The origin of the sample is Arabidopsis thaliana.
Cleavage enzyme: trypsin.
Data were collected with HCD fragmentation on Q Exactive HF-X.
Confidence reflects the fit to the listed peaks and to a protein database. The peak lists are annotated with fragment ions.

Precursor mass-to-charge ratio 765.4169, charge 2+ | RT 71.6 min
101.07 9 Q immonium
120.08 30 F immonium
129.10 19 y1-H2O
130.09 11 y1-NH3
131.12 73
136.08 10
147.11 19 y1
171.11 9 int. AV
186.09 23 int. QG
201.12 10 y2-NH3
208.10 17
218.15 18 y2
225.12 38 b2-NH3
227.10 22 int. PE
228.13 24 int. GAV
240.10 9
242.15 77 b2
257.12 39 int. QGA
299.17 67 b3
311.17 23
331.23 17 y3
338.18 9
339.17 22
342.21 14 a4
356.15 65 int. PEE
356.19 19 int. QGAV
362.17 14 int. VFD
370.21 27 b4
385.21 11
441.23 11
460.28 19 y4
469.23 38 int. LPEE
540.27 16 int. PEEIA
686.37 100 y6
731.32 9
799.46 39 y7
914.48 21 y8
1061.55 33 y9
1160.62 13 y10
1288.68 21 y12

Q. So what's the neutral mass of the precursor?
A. It is 1528.819 Da, since (m/z − 1.00728) × 2 gives that value.

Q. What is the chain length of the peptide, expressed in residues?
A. It has 14 residues.

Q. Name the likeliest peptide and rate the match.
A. IQGAVFDLPEEIAK 99%

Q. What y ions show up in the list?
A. y1, y2, y3, y4, y6, y7, y8, y9, y10 and y12.

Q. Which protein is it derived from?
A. DEAD-box ATP-dependent RNA helicase 3, chloroplastic (RH3, Q8L7S8), residues 596 to 609 (not unique: other genes encoding it, 3).

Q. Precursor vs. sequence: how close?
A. m/z (calc) = 765.4141; error = +3.6 ppm.